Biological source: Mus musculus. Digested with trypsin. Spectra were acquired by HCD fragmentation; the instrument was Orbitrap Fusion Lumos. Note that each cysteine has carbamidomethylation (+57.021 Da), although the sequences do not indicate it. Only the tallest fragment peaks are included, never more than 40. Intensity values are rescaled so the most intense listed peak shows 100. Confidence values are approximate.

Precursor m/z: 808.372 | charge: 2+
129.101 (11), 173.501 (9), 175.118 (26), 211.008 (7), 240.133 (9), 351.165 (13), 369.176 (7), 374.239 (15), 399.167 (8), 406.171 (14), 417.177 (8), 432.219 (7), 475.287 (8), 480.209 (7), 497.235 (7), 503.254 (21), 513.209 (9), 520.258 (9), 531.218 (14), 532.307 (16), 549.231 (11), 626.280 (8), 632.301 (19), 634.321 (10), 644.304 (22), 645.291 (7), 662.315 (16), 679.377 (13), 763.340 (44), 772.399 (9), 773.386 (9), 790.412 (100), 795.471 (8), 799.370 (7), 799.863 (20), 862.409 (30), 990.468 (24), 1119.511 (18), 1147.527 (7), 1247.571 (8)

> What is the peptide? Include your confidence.
[Gln->pyro-Glu]-QKEQEQVMEAQER
Estimated confidence: near certain

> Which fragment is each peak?
763.340 = y6, 862.409 = y7, 175.118 = y1, 990.468 = y8, 503.254 = y4, 799.863 = precursor-NH3 2+, 632.301 = y5, 1119.511 = y9, 351.165 = b3-H2O, 240.133 = b2, 626.280 = b5, 1247.571 = y10, 497.235 = b4, 432.219 = y3, 799.370 = precursor-H2O 2+, 369.176 = b3, 480.209 = b4-NH3

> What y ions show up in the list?
y1, y3, y4, y5, y6, y7, y8, y9 and y10.

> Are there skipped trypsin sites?
Yes; the enzyme missed 1, after K2.